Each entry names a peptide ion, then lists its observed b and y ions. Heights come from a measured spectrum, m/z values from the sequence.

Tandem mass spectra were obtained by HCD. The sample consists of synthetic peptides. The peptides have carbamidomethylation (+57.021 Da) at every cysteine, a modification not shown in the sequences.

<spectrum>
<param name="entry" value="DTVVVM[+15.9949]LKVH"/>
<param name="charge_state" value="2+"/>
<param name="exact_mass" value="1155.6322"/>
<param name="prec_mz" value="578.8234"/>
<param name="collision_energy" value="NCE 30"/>
<mz>742.4280 841.4964 316.1503 156.0768 470.7860 217.0819 421.2519 415.2187 643.3596 371.7177 1001.5700 255.1452 496.3242 521.3099 940.5648 383.2401 322.1834 514.2871</mz>
<rel>100 63 57 46 41 38 38 35 35 18 12 11 11 11 10 9 6 6</rel>
<label>"y6" "y7" "b3" "y1" "y8 2+" "b2" "y7 2+" "b4" "y5" "y6 2+" "b9" "y2" "y4" "y9 2+" "y8" "y3" "y5 2+" "b5"</label>
</spectrum>

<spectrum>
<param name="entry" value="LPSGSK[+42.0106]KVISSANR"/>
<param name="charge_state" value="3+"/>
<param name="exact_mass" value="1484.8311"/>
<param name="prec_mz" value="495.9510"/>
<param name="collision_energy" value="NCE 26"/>
<mz>638.3544 686.8808 534.2631 647.3471 420.2529 594.8384 211.1441 746.4155 447.2310 476.7949 839.4985 566.3276 740.4301 874.5105 360.1990 522.8116 612.3351</mz>
<rel>100 87 43 26 21 17 11 11 9 6 6 4 4 4 2 2 2</rel>
<label>"y12 2+" "y13 2+" "y5" "y6" "b8 2+" "y11 2+" "b2" "y7" "y4" "b9 2+" "b8" "y10 2+" "b7" "y8" "y3" "y9 2+" "b6"</label>
</spectrum>

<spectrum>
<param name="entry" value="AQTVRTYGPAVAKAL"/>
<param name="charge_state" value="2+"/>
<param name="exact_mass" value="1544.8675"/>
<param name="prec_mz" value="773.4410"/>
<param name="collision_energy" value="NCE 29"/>
<mz>707.8937 1215.6481 1144.6110 1045.5425 331.2340 523.2749 402.2711 572.8091 877.4526 820.4312 200.1030 608.3276 487.7563 672.3751 556.3202 301.1506 501.3395 657.3679 726.4509 203.1390 669.4294 673.8932 1343.7430 1346.7791 1146.6630</mz>
<rel>100 73 57 28 27 27 17 15 11 9 8 7 6 5 4 3 3 3 3 2 2 2 2 2 1</rel>
<label>"b14 2+" "b12" "b11" "b10" "y3" "b10 2+" "y4" "b11 2+" "b8" "b7" "b2" "b12 2+" "b9 2+" "b13 2+" "b5" "b3" "y5" "b6" "y8" "y2" "y7" "y13 2+" "b13" "y13" "y11"</label>
</spectrum>

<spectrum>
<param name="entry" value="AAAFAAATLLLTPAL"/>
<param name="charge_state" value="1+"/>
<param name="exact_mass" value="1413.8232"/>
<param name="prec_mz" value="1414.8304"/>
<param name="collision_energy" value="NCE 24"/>
<mz>901.5142 1115.6459 1014.5983 788.4301 675.3461 574.2984 503.2613 432.2242 300.1918 361.1870 401.2395 740.4916 841.5393</mz>
<rel>100 60 52 50 21 15 11 5 3 2 2 2 1</rel>
<label>"b10" "b12" "b11" "b9" "b8" "b7" "b6" "b5" "y3" "b4" "y4" "y7" "y8"</label>
</spectrum>

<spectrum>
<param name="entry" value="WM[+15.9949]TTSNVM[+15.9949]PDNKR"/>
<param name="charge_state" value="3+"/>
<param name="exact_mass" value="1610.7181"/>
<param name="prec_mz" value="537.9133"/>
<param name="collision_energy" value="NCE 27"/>
<mz>629.3365 639.8090 713.3267 315.1719 737.2923 776.3719 334.1220 589.2852 388.6896 538.7613 836.3607 417.2568 438.2238 495.2453 175.1190 875.4404 435.1697 1076.5153</mz>
<rel>100 70 31 18 18 17 14 14 12 12 12 7 5 5 4 4 1 1</rel>
<label>"y5" "y11 2+" "y12 2+" "y5 2+" "b6" "y6" "b2" "y10 2+" "y6 2+" "y9 2+" "b7" "y3" "y7 2+" "y8 2+" "y1" "y7" "b3" "y9"</label>
</spectrum>

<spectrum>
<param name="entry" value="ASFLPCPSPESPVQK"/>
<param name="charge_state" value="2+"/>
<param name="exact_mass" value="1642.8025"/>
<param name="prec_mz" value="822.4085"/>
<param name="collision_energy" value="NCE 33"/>
<mz>968.5048 1225.5881 784.4199 306.1448 471.2926 613.2977 558.3246 1128.5354 564.7713 419.2289 871.4520 275.1714 669.8397 147.1128 392.7136 484.7560 159.0764 676.3123 1338.6722 687.3672</mz>
<rel>100 89 40 34 29 20 19 11 9 7 7 6 5 4 4 4 2 2 2 1</rel>
<label>"y9" "y11" "y7" "b3" "y4" "y11 2+" "y5" "y10" "y10 2+" "b4" "y8" "y2" "y12 2+" "y1" "y7 2+" "y9 2+" "b2" "b6" "y12" "y6"</label>
</spectrum>

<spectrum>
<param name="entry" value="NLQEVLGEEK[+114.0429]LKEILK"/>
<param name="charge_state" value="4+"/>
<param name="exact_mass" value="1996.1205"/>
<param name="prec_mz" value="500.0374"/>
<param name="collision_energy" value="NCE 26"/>
<mz>650.8772 707.4192 485.2354 584.3038 471.9486 557.8452 622.3665 434.2539 228.1343 590.6718 147.1128 756.9534 821.4747 356.1928 628.3665 415.2467 493.3239 502.3235 260.1969 504.9714 617.6789</mz>
<rel>100 40 21 20 14 8 8 7 5 5 4 4 4 3 3 2 2 2 1 1 1</rel>
<label>"y10 2+" "y11 2+" "b4" "b5" "y11 3+" "y8 2+" "y9 2+" "y10 3+" "b2" "y14 3+" "y1" "y12 2+" "y13 2+" "b3" "y15 3+" "y9 3+" "y7 2+" "y4" "y2" "y12 3+" "b15 3+"</label>
</spectrum>

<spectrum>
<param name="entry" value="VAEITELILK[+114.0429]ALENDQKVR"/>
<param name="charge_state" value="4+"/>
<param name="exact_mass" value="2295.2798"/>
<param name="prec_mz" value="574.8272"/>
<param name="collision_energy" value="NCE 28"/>
<mz>942.5311 714.4019 171.1128 657.8599 770.9439 827.4860 628.6898 733.0778 892.0073 666.3845 709.3987 536.7909 300.1554 476.6037 999.0731 501.2724 514.2871 756.4138 643.3297 551.9930 888.4534 438.9090 444.7303 759.4108 869.4979 413.2395 1072.5746 175.1190 380.2090 530.3409 595.0073 1001.5374 274.1874 645.3679 323.1876</mz>
<rel>100 76 57 57 57 50 49 46 41 37 35 34 24 23 22 17 15 14 10 8 7 6 6 6 6 5 5 4 4 4 4 4 3 2 1</rel>
<label>"y15 2+" "y11 2+" "b2" "y10 2+" "y12 2+" "y13 2+" "y15 3+" "y18 3+" "y14 2+" "y16 3+" "y17 3+" "y9 2+" "b3" "y11 3+" "y16 2+" "y8 2+" "b5" "b7" "b6" "y13 3+" "y7" "y10 3+" "y7 2+" "y6" "b8" "b4" "y9" "y1" "y6 2+" "y4" "y14 3+" "y8" "y2" "y5" "y5 2+"</label>
</spectrum>

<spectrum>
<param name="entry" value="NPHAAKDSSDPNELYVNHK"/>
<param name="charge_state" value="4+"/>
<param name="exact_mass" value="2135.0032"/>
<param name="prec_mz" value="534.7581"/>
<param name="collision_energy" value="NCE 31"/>
<mz>660.3464 557.2880 682.2973 497.2831 617.7760 773.4304 398.2146 512.2281 212.1030 618.2869 330.6768 1023.4490 284.1717 560.7545 701.8335 614.8015 658.3175 367.6826 147.1128 310.1692 902.4730 387.2189 549.2654 738.8393 759.3470 411.1987 455.2006 619.3311 734.3580 1113.5687 674.6607 1016.5160 249.1452 508.7616 371.8611 412.1864 454.7147 908.4221 451.7402</mz>
<rel>100 50 46 40 29 27 23 22 17 17 14 13 12 12 12 11 11 9 8 8 8 7 7 7 7 6 6 6 6 5 4 4 3 3 2 2 2 2 1</rel>
<label>"y5" "y9 2+" "b13 2+" "y4" "b12 2+" "y6" "y3" "b10 2+" "b2" "b17 3+" "y5 2+" "b10" "y2" "b11 2+" "y12 2+" "y10 2+" "y11 2+" "b7 2+" "y1" "b6 2+" "y7" "y6 2+" "y14 3+" "b14 2+" "y13 2+" "b8 2+" "b13 3+" "b6" "b7" "y9" "y18 3+" "y8" "y4 2+" "y8 2+" "y9 3+" "b12 3+" "b9 2+" "b9" "y7 2+"</label>
</spectrum>

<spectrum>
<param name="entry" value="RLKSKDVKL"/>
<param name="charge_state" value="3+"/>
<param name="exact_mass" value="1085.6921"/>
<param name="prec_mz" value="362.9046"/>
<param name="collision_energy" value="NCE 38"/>
<mz>728.4413 398.2874 132.1019 270.1924 260.1969 613.4144 307.2108 364.7243 485.3195 243.1634 414.2585</mz>
<rel>100 40 39 37 31 31 26 26 18 14 12</rel>
<label>"b6" "b3" "y1" "b2" "y2" "b5" "b5 2+" "b6 2+" "b4" "b4 2+" "b7 2+"</label>
</spectrum>

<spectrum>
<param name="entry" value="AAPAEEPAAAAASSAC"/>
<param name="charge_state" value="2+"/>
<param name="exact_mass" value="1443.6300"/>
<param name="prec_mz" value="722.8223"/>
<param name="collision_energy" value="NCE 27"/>
<mz>179.0485 440.2140 250.0856 876.3880 808.3835 879.4207 569.2566 566.2239 424.1497 737.3464 495.1868 337.1176 637.2610 950.4578 1021.4949 666.3093 311.1714 240.1343 708.2981 1005.4306 1108.5270 1266.5961 143.0815 1195.5590</mz>
<rel>100 47 46 34 30 30 29 25 20 19 18 17 16 16 11 10 9 7 5 5 5 5 3 3</rel>
<label>"y1" "b5" "y2" "y10" "b9" "b10" "b6" "y6" "y4" "b8" "y5" "y3" "y7" "b11" "b12" "b7" "b4" "b3" "y8" "y11" "b13" "b15" "b2" "b14"</label>
</spectrum>

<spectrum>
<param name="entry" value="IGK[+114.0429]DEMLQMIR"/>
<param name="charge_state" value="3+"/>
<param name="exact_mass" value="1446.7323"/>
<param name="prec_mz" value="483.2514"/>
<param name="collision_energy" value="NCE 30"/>
<mz>547.3021 419.2435 788.3607 660.3862 175.1190 288.2030 657.3203 639.3207 1035.4962 791.4266 901.4448 330.6967 667.8314 528.2776 920.4692 171.1128 413.2507 394.6840</mz>
<rel>100 53 40 39 19 13 11 8 8 7 7 6 6 4 4 3 3 2</rel>
<label>"y4" "y3" "b6" "y5" "y1" "y2" "b5" "y9 2+" "y8" "y6" "b7" "y5 2+" "y10 2+" "b4" "y7" "b2" "b3" "b6 2+"</label>
</spectrum>